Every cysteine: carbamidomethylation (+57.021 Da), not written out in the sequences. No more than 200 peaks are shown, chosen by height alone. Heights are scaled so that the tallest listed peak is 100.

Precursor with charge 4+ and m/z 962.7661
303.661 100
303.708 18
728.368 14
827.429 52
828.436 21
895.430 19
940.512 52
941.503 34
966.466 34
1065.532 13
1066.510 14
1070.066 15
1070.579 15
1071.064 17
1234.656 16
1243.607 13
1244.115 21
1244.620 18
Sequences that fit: {"TPVGEMIVILEGAATNIDQALNDLTHSDLTVTVLKR": "60%", "none of these": "40%"}
Neutral mass: 3847.035 Da
Peaks accounted for: 728.368 b7, 827.429 b8, 828.436 b8 13C, 940.512 b9, 1070.066 y19^2+

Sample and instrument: The sample material stems from Streptococcus mutans serotype C. Experimental condition: material: cytoplasmic membrane; medium: Terleckyj defined medium; genotype: wild type. The sample was digested using trypsin. For these measurements the instrument was Q Exactive HF.